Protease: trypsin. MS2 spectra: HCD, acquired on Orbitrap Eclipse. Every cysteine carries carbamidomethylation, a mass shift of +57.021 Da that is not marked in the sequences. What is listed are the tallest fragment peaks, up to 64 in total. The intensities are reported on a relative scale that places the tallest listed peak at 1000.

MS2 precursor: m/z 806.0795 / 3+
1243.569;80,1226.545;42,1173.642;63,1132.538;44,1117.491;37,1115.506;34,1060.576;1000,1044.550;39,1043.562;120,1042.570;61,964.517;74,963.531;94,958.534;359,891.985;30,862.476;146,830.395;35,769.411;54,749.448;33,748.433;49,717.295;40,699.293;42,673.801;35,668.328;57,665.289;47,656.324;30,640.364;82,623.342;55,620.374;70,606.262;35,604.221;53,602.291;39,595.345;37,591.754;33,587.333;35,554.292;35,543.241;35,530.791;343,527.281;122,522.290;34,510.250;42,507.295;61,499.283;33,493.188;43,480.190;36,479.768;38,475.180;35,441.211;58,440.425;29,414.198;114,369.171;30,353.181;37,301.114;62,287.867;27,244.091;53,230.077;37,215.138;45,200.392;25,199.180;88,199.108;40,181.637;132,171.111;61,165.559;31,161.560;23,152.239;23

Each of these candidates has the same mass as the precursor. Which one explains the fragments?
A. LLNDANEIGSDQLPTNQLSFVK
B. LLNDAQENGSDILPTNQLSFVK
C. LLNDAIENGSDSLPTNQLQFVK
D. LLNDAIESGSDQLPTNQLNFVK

Candidate D. Count the b and y ions that match: 1 for A, 1 for B, 3 for C and 12 for D.

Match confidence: 99%
Fragment assignments:
171.111  internal PT-28
199.108  internal PT
199.180  a2
230.077  internal ND
244.091  internal DQ
301.114  internal NDA
414.198  internal LNDA
441.211  internal PTNQ
499.283  a5
507.295  y4
510.250  b5-17
527.281  b5
530.791  y9^2
554.292  internal PTNQL
587.333  y10^2
620.374  y5
623.342  b6-17
640.364  b6
748.433  y6
769.411  b7
862.476  y7
963.531  y8
1042.570  y9-18
1060.576  y9
1226.545  b12-17
1243.569  b12